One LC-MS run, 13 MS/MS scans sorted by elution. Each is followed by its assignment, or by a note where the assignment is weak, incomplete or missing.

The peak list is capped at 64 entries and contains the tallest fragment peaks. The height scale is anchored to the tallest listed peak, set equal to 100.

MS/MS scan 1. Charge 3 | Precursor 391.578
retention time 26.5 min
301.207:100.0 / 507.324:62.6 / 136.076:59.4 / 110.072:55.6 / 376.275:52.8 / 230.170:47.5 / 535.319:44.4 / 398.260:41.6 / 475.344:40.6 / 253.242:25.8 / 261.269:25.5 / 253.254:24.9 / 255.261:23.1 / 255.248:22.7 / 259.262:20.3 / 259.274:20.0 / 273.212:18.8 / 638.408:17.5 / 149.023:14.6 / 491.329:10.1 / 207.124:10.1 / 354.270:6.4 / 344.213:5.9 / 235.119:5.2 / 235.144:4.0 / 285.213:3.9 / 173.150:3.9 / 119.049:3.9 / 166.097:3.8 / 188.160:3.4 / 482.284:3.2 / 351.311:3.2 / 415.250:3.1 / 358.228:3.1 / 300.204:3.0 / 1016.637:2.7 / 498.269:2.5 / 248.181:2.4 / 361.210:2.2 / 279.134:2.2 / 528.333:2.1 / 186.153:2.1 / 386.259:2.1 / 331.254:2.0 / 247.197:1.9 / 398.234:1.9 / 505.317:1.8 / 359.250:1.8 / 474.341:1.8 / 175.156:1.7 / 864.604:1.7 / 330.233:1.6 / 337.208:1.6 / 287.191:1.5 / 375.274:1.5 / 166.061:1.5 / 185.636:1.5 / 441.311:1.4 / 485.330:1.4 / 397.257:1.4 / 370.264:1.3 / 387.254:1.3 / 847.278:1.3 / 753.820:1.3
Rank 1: unassigned

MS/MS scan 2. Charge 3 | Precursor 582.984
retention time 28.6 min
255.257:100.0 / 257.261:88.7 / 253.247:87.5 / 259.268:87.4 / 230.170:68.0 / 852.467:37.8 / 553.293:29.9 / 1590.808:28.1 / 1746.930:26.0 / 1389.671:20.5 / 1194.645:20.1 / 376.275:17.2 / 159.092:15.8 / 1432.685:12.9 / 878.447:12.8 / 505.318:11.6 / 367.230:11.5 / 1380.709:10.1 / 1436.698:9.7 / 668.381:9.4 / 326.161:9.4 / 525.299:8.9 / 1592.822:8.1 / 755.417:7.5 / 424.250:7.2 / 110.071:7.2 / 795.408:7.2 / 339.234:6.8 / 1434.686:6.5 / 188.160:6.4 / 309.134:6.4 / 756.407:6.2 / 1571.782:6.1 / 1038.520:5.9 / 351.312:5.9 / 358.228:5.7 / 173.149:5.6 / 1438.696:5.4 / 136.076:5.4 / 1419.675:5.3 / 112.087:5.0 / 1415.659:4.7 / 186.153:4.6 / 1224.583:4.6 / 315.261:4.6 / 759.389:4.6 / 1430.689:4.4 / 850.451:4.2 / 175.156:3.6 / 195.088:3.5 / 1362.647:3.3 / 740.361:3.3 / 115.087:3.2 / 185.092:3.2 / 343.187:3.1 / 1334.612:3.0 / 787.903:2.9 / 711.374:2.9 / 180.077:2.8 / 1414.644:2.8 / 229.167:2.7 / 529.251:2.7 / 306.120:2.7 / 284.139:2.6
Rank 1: (+229.16)-HGEWRPSYEK(+229.16)
Match confidence: very strong
PTMs: a TMT 6/10/11-plex tag on the N-terminus and a TMT 6/10/11-plex tag on K10 | Residues whose order the peaks leave open: W4-R5
Peaks accounted for: {"376.275": "y1", "505.318": "y2", "668.381": "y3", "755.417": "y4", "852.467": "y5", "1194.645": "y7", "1380.709": "y9", "367.230": "b1", "424.250": "b2", "553.293": "b3", "878.447": "b5-NH3", "339.234": "a1", "525.299": "a3", "1746.930": "precursor", "529.251": "int GEWR", "110.071": "imm. H", "112.087": "imm. R-NH3", "136.076": "imm. Y", "159.092": "imm. W", "230.170": "intact tag"}

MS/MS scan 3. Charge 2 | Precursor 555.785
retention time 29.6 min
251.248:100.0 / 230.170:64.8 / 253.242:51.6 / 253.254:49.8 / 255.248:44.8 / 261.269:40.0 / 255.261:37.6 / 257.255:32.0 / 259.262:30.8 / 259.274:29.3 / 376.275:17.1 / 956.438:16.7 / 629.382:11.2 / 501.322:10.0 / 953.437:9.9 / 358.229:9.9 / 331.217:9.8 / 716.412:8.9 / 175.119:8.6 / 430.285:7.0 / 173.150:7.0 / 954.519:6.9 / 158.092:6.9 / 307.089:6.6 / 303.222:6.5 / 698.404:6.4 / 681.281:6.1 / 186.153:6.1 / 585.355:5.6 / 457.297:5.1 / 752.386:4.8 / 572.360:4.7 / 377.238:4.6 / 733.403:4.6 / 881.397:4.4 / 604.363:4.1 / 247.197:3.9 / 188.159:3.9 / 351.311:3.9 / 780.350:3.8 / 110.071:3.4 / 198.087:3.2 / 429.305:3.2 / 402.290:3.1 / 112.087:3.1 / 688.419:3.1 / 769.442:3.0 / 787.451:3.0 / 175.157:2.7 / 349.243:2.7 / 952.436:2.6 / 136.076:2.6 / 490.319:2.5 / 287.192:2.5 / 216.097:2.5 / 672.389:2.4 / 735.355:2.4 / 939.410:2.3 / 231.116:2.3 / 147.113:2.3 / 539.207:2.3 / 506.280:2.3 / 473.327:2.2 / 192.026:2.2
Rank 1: [+229.1629]-TVAAGSAC[+45.9877]R
Match confidence: strong
Peaks accounted for: {"175.119": "y1", "539.207": "y5", "681.281": "y7", "780.350": "y8", "331.217": "b1", "430.285": "b2", "501.322": "b3", "572.360": "b4", "629.382": "b5", "716.412": "b6", "787.451": "b7", "158.092": "y1-NH3", "307.089": "y2-NH3", "698.404": "b6-H2O", "769.442": "b7-H2O", "303.222": "a1", "402.290": "a2", "473.327": "a3", "688.419": "a6", "112.087": "imm. R-NH3", "230.170": "intact tag"}

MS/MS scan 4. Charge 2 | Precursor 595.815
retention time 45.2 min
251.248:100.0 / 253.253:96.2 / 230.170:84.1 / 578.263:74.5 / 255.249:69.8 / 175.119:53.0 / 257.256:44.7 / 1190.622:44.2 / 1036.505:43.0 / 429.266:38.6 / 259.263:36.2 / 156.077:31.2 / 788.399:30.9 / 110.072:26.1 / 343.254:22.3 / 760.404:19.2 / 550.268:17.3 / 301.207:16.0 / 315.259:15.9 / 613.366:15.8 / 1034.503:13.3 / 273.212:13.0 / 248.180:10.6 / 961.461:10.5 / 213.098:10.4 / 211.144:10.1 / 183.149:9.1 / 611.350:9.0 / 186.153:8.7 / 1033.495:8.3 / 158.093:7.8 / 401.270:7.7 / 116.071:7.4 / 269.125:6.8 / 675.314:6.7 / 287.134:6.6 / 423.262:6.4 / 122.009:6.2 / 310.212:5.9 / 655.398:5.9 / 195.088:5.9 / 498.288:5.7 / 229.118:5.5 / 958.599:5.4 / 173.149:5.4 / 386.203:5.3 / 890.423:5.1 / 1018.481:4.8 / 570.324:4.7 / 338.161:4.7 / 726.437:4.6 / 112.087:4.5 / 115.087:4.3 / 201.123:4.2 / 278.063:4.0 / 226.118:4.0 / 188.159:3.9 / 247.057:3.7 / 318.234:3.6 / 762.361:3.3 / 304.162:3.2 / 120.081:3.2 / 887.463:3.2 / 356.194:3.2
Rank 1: [+229.1629]-AQC[+45.9877]PIVER
Match confidence: strong
Peaks accounted for: {"175.119": "y1", "304.162": "y2", "613.366": "y5", "762.361": "y6", "890.423": "y7", "301.207": "b1", "429.266": "b2", "578.263": "b3", "675.314": "b4", "788.399": "b5", "887.463": "b6", "158.093": "y1-NH3", "287.134": "y2-NH3", "386.203": "y3-NH3", "273.212": "a1", "401.270": "a2", "550.268": "a3", "760.404": "a5", "1190.622": "precursor", "310.212": "int PIV", "112.087": "imm. R-NH3", "230.170": "intact tag"}

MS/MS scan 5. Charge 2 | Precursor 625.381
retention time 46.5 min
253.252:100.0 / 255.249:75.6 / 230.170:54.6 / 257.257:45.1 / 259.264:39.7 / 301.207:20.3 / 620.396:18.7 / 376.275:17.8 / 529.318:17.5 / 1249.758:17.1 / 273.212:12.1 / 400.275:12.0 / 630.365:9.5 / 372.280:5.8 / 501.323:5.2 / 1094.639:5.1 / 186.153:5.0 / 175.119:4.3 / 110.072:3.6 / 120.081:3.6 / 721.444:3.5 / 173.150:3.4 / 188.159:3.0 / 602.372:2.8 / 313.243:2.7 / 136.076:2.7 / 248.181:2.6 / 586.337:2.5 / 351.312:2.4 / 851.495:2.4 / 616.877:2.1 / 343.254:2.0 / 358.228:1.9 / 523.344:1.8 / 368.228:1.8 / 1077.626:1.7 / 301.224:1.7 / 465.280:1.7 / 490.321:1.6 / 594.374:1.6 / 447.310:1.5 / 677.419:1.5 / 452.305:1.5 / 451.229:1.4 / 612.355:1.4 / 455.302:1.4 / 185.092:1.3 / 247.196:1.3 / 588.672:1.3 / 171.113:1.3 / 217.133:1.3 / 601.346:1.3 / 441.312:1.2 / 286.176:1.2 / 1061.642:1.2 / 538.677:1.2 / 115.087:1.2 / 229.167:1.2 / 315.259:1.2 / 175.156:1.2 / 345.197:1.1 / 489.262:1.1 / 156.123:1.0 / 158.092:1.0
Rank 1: (+229.16)-AVETPFK(+229.16)
Match confidence: strong
PTMs: a TMT 6/10/11-plex tag on the N-terminus and a TMT 6/10/11-plex tag on K7 | Residues whose order the peaks leave open: none
Peaks accounted for: {"376.275": "y1", "523.344": "y2", "620.396": "y3", "721.444": "y4", "301.207": "b1", "400.275": "b2", "529.318": "b3", "630.365": "b4", "612.355": "b4-H2O", "273.212": "a1", "372.280": "a2", "501.323": "a3", "602.372": "a4", "1249.758": "precursor", "120.081": "imm. F", "230.170": "intact tag"}

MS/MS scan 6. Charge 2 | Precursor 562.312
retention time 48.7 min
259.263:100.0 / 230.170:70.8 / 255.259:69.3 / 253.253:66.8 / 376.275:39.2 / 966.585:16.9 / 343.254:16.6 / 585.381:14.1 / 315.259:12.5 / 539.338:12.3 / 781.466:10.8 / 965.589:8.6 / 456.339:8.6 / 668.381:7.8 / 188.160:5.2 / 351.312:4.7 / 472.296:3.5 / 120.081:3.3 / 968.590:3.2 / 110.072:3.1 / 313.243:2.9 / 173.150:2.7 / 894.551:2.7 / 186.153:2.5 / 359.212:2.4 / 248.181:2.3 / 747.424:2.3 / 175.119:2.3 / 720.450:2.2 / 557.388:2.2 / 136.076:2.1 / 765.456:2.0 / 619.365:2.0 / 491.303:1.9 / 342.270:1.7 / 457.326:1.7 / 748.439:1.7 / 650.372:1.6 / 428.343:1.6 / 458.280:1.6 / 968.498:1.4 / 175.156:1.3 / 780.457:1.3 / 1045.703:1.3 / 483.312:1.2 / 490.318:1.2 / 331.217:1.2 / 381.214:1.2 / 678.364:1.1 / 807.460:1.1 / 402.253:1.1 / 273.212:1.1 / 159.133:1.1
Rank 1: (+229.16)-ELFQMAR
Match confidence: weak
Peaks accounted for: {"175.119": "y1", "359.212": "b1", "472.296": "b2", "619.365": "b3", "747.424": "b4", "331.217": "a1", "120.081": "imm. F", "230.170": "intact tag"}

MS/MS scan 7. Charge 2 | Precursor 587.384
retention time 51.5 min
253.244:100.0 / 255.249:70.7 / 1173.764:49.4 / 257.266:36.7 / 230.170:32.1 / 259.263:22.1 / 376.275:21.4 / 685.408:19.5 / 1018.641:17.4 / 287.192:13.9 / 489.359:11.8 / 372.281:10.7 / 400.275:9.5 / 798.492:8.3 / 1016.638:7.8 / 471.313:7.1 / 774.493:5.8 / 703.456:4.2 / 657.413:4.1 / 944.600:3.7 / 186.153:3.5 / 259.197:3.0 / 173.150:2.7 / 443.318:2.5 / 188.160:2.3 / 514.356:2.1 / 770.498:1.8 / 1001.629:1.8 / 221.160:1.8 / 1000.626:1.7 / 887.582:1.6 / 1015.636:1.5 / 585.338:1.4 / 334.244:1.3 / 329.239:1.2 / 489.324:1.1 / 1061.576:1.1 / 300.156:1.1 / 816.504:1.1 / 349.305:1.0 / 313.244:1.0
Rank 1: (+229.16)-GLADVIK(+229.16)
Match confidence: moderate
Peaks accounted for: {"376.275": "y1", "489.359": "y2", "703.456": "y4", "774.493": "y5", "887.582": "y6", "287.192": "b1", "400.275": "b2", "471.313": "b3", "685.408": "b5", "798.492": "b6", "259.197": "a1", "372.281": "a2", "443.318": "a3", "657.413": "a5", "770.498": "a6", "1173.764": "precursor", "300.156": "int LAD", "230.170": "intact tag"}

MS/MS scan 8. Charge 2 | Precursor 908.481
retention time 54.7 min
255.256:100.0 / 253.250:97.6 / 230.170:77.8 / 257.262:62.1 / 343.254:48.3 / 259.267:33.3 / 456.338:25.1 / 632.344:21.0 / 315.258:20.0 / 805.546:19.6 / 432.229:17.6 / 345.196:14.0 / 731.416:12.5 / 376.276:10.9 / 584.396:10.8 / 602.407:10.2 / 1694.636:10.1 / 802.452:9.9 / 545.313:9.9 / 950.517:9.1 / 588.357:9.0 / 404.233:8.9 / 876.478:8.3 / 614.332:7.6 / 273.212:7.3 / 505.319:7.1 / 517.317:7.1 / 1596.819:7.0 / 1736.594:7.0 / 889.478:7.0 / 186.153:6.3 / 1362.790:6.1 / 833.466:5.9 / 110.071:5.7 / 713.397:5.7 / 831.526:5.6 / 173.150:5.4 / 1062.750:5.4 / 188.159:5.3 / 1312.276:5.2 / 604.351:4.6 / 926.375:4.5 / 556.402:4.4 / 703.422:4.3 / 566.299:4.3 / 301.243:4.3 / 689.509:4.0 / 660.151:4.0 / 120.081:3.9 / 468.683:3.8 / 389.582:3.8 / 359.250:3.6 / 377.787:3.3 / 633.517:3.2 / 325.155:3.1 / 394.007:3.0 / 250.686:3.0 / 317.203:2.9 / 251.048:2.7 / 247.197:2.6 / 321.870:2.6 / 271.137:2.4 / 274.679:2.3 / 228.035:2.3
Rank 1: (+229.16)-DSLSVASFGAM(+15.99)EK(+229.16)
Match confidence: strong
PTMs: a TMT 6/10/11-plex tag on the N-terminus, oxidation on M11 and a TMT 6/10/11-plex tag on K13 | Residues whose order the peaks leave open: F8-M11
Peaks accounted for: {"376.276": "y1", "505.319": "y2", "345.196": "b1", "432.229": "b2", "545.313": "b3", "632.344": "b4", "731.416": "b5", "802.452": "b6", "889.478": "b7", "359.250": "y1-NH3", "588.357": "y3-CH4SO", "950.517": "y7-CH4SO", "614.332": "b4-H2O", "713.397": "b5-H2O", "317.203": "a1", "404.233": "a2", "517.317": "a3", "604.351": "a4", "703.422": "a5", "876.478": "precursor-CH4SO++", "120.081": "imm. F", "230.170": "intact tag"}

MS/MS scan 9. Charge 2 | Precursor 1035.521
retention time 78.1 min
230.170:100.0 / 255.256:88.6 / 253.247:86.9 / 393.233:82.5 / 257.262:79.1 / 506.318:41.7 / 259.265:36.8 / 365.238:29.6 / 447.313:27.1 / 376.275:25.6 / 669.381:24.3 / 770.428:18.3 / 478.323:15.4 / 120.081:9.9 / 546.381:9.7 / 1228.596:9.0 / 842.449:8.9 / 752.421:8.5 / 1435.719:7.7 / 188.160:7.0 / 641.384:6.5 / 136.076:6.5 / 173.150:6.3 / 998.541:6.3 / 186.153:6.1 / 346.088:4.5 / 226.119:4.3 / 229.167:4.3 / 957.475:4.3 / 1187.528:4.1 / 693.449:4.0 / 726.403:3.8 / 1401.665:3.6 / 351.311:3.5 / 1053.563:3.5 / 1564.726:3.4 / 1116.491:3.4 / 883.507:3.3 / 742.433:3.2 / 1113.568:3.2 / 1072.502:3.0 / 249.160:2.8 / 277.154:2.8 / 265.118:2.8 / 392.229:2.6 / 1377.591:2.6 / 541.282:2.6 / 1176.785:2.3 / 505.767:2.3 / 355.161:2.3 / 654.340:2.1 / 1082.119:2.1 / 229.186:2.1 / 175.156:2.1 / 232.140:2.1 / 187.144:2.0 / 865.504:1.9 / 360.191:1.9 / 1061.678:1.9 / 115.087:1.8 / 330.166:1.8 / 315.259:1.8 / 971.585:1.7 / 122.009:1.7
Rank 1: [+229.1629]-YIYTIDDDC[+45.9877]FVAK[+229.1629]
Match confidence: strong
Peaks accounted for: {"376.275": "y1", "447.313": "y2", "546.381": "y3", "693.449": "y4", "842.449": "y5", "957.475": "y6", "1072.502": "y7", "1187.528": "y8", "1401.665": "y10", "1564.726": "y11", "393.233": "b1", "506.318": "b2", "669.381": "b3", "770.428": "b4", "883.507": "b5", "998.541": "b6", "1113.568": "b7", "1228.596": "b8", "1377.591": "b9", "752.421": "b4-H2O", "865.504": "b5-H2O", "365.238": "a1", "478.323": "a2", "641.384": "a3", "742.433": "a4", "249.160": "int IY-CO", "265.118": "int YT", "277.154": "int IY", "330.166": "int TID", "346.088": "int DDD", "120.081": "imm. F", "136.076": "imm. Y", "230.170": "intact tag"}

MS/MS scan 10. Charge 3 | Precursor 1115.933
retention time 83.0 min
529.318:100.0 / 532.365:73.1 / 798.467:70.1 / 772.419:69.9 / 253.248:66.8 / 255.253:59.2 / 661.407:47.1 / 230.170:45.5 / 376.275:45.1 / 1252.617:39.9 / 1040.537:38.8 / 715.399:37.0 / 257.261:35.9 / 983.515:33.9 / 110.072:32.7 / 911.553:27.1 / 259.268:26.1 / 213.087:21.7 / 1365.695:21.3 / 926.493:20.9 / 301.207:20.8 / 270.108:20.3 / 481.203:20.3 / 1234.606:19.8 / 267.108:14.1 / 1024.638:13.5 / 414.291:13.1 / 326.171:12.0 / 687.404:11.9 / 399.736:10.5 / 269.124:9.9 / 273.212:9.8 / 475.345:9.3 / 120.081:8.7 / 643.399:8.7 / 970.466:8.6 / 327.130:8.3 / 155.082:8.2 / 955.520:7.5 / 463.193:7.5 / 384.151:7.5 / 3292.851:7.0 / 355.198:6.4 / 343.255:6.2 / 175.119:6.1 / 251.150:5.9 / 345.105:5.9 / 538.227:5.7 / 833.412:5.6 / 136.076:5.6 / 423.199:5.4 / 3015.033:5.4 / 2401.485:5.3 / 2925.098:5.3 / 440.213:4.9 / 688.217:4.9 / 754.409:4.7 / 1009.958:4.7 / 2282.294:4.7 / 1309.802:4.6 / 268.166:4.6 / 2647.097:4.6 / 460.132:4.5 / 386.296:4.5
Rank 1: (+229.16)-ALDWGPGGGPDLIVDDGGDATLLIHEGVK(+229.16)
Match confidence: very strong
PTMs: a TMT 6/10/11-plex tag on the N-terminus and a TMT 6/10/11-plex tag on K29 | Residues whose order the peaks leave open: P6-G7, P10-D11, I13-D19, A20-L22
Peaks accounted for: {"376.275": "y1", "475.345": "y2", "532.365": "y3", "661.407": "y4", "798.467": "y5", "399.736": "y5++", "911.553": "y6", "1024.638": "y7", "1309.802": "y10", "301.207": "b1", "414.291": "b2", "529.318": "b3", "715.399": "b4", "772.419": "b5", "926.493": "b7", "983.515": "b8", "1040.537": "b9", "1252.617": "b11", "1365.695": "b12", "643.399": "y4-H2O", "754.409": "b5-H2O", "1234.606": "b11-H2O", "273.212": "a1", "386.296": "a2", "687.404": "a4", "955.520": "a8", "155.082": "int GP", "213.087": "int PD", "251.150": "int IH", "267.108": "int HE", "269.124": "int GPGG", "270.108": "int GPD", "326.171": "int PDL", "327.130": "int GGPD", "345.105": "int DDGG", "423.199": "int HEGV", "481.203": "int PGGGPD", "110.072": "imm. H", "230.170": "intact tag"}

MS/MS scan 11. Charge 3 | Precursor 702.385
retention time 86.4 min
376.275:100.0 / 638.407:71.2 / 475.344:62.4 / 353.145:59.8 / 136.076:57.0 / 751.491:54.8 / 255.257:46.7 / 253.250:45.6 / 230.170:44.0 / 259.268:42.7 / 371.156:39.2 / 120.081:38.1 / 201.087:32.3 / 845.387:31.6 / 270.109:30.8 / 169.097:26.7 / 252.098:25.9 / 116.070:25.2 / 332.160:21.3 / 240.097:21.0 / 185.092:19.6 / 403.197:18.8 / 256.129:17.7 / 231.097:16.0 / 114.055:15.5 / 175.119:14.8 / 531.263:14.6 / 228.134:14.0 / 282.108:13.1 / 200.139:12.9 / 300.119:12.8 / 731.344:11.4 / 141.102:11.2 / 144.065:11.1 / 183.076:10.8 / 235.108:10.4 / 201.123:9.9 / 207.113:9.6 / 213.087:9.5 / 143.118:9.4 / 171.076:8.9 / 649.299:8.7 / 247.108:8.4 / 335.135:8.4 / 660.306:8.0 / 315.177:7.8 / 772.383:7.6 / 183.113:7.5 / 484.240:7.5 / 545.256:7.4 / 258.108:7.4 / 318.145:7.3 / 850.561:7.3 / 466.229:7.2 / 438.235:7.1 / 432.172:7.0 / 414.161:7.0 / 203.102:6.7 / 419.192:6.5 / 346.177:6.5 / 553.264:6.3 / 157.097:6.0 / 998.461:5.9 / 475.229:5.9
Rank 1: (+42.01)-ASSTISPAYAYTVLYVK(+229.16)
Match confidence: strong
PTMs: acetylation on the N-terminus and a TMT 6/10/11-plex tag on K17 | Residues whose order the peaks leave open: S3-T12
Peaks accounted for: {"376.275": "y1", "475.344": "y2", "638.407": "y3", "751.491": "y4", "850.561": "y5", "114.055": "b1", "201.087": "b2", "183.076": "b2-H2O", "270.109": "b3-H2O", "371.156": "b4-H2O", "484.240": "b5-H2O", "256.129": "int SPA", "332.160": "int PAY", "403.197": "int PAYA", "419.192": "int SPAY", "136.076": "imm. Y", "230.170": "intact tag"}

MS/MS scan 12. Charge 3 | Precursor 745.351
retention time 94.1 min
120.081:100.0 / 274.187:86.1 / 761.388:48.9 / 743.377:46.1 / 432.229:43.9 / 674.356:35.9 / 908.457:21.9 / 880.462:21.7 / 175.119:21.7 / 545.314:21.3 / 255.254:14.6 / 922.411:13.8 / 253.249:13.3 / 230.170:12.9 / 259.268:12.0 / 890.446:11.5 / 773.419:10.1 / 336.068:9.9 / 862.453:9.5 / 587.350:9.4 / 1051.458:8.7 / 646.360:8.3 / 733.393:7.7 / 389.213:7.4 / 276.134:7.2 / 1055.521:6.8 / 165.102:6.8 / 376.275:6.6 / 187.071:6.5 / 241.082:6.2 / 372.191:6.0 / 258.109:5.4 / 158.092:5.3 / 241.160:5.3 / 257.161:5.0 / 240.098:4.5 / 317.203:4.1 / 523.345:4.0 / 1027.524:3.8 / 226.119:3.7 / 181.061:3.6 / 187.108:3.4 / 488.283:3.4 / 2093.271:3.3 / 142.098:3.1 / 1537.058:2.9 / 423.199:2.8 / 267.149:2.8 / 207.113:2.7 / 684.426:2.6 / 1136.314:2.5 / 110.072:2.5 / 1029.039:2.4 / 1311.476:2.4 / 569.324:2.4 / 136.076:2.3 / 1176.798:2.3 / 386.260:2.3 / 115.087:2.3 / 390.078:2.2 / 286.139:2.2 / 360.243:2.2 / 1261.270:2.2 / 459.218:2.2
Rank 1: [+229.1629]-SDIESFFQEC[+45.9877]GEVVDVR
Match confidence: strong
Peaks accounted for: {"175.119": "y1", "274.187": "y2", "389.213": "y3", "488.283": "y4", "587.350": "y5", "773.419": "y7", "922.411": "y8", "1051.458": "y9", "317.203": "b1", "432.229": "b2", "545.314": "b3", "674.356": "b4", "761.388": "b5", "908.457": "b6", "1055.521": "b7", "158.092": "y1-NH3", "257.161": "y2-NH3", "372.191": "y3-NH3", "743.377": "b5-H2O", "890.446": "b6-H2O", "646.360": "a4", "733.393": "a5", "880.462": "a6", "1027.524": "a7", "187.071": "int GE", "240.098": "int QE-H2O", "258.109": "int QE", "276.134": "int FQ", "286.139": "int GEV", "336.068": "int EC[+45.9877]G", "120.081": "imm. F", "230.170": "intact tag"}

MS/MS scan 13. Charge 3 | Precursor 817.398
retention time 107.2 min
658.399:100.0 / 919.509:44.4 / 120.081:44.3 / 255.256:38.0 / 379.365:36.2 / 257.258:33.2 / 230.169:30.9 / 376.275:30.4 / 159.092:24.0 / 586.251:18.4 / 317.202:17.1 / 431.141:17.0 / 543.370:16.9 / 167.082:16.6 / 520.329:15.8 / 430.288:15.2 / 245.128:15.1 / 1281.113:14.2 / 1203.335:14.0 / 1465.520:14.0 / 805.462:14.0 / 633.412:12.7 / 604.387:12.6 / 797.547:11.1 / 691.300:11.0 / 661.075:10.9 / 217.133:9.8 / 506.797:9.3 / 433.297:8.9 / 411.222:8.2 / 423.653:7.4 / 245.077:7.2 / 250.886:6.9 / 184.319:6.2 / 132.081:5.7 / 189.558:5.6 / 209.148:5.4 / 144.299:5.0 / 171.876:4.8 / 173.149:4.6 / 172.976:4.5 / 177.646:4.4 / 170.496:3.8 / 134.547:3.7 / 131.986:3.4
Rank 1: (+229.16)-SLLDFNPSEWGLPPFEDNGS
Match confidence: moderate
Peaks accounted for: {"317.202": "b1", "430.288": "b2", "543.370": "b3", "658.399": "b4", "805.462": "b5", "919.509": "b6", "586.251": "int PPFED", "120.081": "imm. F", "159.092": "imm. W", "230.169": "intact tag"}

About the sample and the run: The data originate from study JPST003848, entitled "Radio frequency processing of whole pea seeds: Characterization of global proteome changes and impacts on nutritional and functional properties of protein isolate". Material from Lathyrus oleraceus subsp. oleraceus was analysed. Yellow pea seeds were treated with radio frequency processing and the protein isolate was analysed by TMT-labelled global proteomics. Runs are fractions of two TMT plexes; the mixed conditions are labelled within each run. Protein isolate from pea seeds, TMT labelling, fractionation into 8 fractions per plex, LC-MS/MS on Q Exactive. Digested with trypsin. The spectra were recorded on Q Exactive.